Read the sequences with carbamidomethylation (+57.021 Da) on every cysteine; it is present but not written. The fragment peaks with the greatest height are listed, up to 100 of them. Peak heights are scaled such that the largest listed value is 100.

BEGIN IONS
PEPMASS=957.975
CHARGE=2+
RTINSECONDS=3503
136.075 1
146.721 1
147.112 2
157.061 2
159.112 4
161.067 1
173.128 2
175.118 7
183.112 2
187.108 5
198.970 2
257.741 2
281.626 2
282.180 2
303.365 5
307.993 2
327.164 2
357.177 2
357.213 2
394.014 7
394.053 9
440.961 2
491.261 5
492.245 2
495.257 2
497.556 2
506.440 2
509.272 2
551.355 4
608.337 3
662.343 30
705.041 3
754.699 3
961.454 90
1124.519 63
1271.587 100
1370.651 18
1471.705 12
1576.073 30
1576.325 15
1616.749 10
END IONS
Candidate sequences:
1) SVIGSTVFYPSDAVSTER: very strong
Modified residues: none
Formula: C84H131N21O30
Theoretical neutral mass: 1913.9371 Da
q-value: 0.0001
Stretches of unproven order: S1-V2, I3-G4, P10-D12, A13-V14, S15-E17
Marked peaks: imm Y at 136.075, a2+ at 159.112, y1+ at 175.118, b2+ at 187.108, b3-H2O+ at 282.180, b4+ at 357.213, y4+ at 492.245, y6+ at 662.343, y9+ at 961.454, y10+ at 1124.519, y11+ at 1271.587, y12+ at 1370.651, y13+ at 1471.705

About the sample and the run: The analysed material came from Schistosoma mansoni. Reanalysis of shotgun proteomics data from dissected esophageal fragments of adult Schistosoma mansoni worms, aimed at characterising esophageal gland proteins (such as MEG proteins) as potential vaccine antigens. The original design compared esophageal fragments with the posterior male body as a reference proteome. The sample: material: esophageal fragment of adult worm; time: adult, 45 days after mouse infection. Digestion of the proteins employed trypsin. MS/MS acquired on Q Exactive HF.